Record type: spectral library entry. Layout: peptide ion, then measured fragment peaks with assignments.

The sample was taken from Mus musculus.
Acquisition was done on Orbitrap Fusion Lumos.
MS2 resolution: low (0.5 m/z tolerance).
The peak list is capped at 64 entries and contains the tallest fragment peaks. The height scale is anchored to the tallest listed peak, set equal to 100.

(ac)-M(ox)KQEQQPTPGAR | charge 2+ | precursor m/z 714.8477
129.12 : 100
147.15 : 18
175.10 : 33 [y1]
186.03 : 18
190.05 : 23 [b1]
204.06 : 14
212.12 : 16
213.23 : 17
215.12 : 35
222.26 : 14
227.05 : 23
240.13 : 13
242.28 : 40
254.14 : 22
257.14 : 21
258.22 : 23
275.22 : 27
327.12 : 18
328.20 : 56
340.12 : 20
381.94 : 17
383.32 : 32
388.30 : 45
393.21 : 18
395.28 : 16
400.26 : 63 [y4]
401.07 : 15 [y4 isotope]
428.22 : 20 [b3-H2O]
436.23 : 19
441.44 : 16
449.24 : 15
466.25 : 14
483.31 : 14 [y5-H2O or y9-H2O++]
485.44 : 15
486.40 : 19
501.20 : 20 [y5]
502.25 : 16
510.85 : 18
514.30 : 14
541.69 : 14
559.04 : 15
576.26 : 15
577.16 : 21
579.95 : 20
590.11 : 13
598.31 : 75 [y6]
599.21 : 30 [y6 isotope]
600.35 : 32
613.79 : 15
617.27 : 23
650.28 : 23
663.38 : 14
674.57 : 14
697.17 : 20
709.36 : 14 [y7-NH3]
726.57 : 15
854.34 : 24 [y8]
983.50 : 63 [y9]
984.52 : 18 [y9 isotope]
1094.58 : 17
1111.58 : 28 [y10]
1112.56 : 24 [y10 isotope]
1239.61 : 14 [y11]
1240.71 : 16
ID confidence: 95%

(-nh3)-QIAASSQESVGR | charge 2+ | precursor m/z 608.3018
129.09 : 42
130.12 : 20
136.03 : 33
143.12 : 13
147.17 : 33
155.13 : 19
157.07 : 31 [y1-H2O]
175.11 : 31 [y1]
183.14 : 15
185.12 : 37
197.23 : 21
207.07 : 13 [b2-H2O]
216.09 : 15
224.09 : 23
225.22 : 19
226.13 : 15
230.14 : 13
232.14 : 47 [y2]
242.17 : 34
260.19 : 29
268.17 : 25 [a3]
270.10 : 17
272.28 : 12
295.34 : 14
296.16 : 72 [b3]
297.10 : 15
311.23 : 21
315.14 : 13
329.20 : 19
330.12 : 13
331.17 : 39 [y3]
338.30 : 14 [y6++]
339.26 : 19 [a4]
347.20 : 18
348.15 : 13
357.21 : 14
384.54 : 19
399.24 : 16
410.13 : 13
416.22 : 35
417.21 : 13
418.19 : 50 [y4]
436.26 : 14 [b5-H2O]
454.24 : 14 [b5]
464.27 : 14
502.12 : 12
510.93 : 13
531.30 : 13
547.28 : 41 [y5]
590.29 : 15
598.71 : 12
618.21 : 18
658.28 : 14 [y6-NH3]
675.38 : 31 [y6]
676.34 : 14 [y6 isotope]
717.22 : 17
762.34 : 47 [y7]
763.22 : 18 [y7 isotope]
788.47 : 28
813.28 : 15
849.38 : 100 [y8]
850.40 : 33 [y8 isotope]
920.52 : 19 [y9]
1031.70 : 14
ID confidence: 99%

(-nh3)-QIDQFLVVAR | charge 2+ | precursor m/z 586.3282
129.04 : 25
133.15 : 35
136.07 : 25
175.14 : 51 [y1]
185.07 : 17
187.18 : 14
197.13 : 36 [a2]
197.99 : 16
199.17 : 16
201.19 : 13
213.11 : 18
215.96 : 14
225.25 : 22 [b2]
226.13 : 21
227.10 : 17
229.16 : 22 [y2-NH3]
240.20 : 16
244.14 : 72
246.11 : 28 [y2]
261.17 : 18
286.19 : 16
312.14 : 18 [a3]
315.01 : 20
325.03 : 17
326.18 : 18
328.21 : 29 [y3-NH3]
340.13 : 27 [b3]
341.30 : 14
345.23 : 94 [y3]
346.23 : 36
356.17 : 20
357.22 : 39
372.23 : 16
374.16 : 15
375.04 : 19
387.07 : 14
391.03 : 13
392.07 : 19
392.99 : 18
403.59 : 13
410.02 : 25
411.06 : 16
416.11 : 14
422.77 : 20
426.44 : 15
428.23 : 13
440.29 : 28 [a4]
444.25 : 63 [y4]
445.30 : 24 [y4 isotope]
468.19 : 28 [b4]
469.17 : 21
477.07 : 13
487.10 : 15
498.05 : 13
552.24 : 13
557.34 : 100 [y5]
558.37 : 32 [y5 isotope]
568.16 : 23
569.31 : 26
570.27 : 14
615.32 : 30 [b5]
704.45 : 48 [y6]
705.34 : 16 [y6 isotope]
815.35 : 25
ID confidence: 99%

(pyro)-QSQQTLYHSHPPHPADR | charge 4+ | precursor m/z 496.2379
126.01 : 29
129.12 : 76
130.11 : 28
136.09 : 95 [imm(Y)]
147.11 : 48
171.05 : 25 [a2]
175.09 : 80 [y1]
181.10 : 18 [b2-H2O or y3++]
185.14 : 18
187.16 : 37
199.01 : 19 [b2]
207.08 : 17
225.10 : 30
229.82 : 54 [y4++]
235.12 : 21
249.12 : 22
272.17 : 82
273.15 : 19
298.25 : 47 [y5++]
301.16 : 25
304.14 : 18
309.10 : 45 [b3-H2O]
310.16 : 45
326.20 : 17
327.11 : 20 [b3]
329.18 : 17
344.26 : 17
346.88 : 23 [y6++]
350.13 : 35
361.23 : 25 [y3]
381.26 : 33
384.28 : 30 [y10+++]
388.41 : 20
395.35 : 100 [y7++]
400.22 : 18
409.20 : 21
410.11 : 17
417.15 : 20
438.59 : 27
456.15 : 17
458.22 : 91 [y4]
459.22 : 31 [y4 isotope]
460.40 : 17
463.79 : 18 [y8++]
464.89 : 17
467.94 : 22
478.23 : 19
479.24 : 29
487.32 : 24
507.33 : 19 [y9++]
528.19 : 22
546.27 : 17
547.26 : 23
575.50 : 19
576.33 : 23
595.20 : 18 [y5]
641.24 : 18
657.57 : 22 [y11++]
692.32 : 34 [y6]
693.30 : 16 [y6 isotope]
742.14 : 17
750.27 : 22
789.31 : 70 [y7]
790.28 : 29 [y7 isotope]
ID confidence: 99%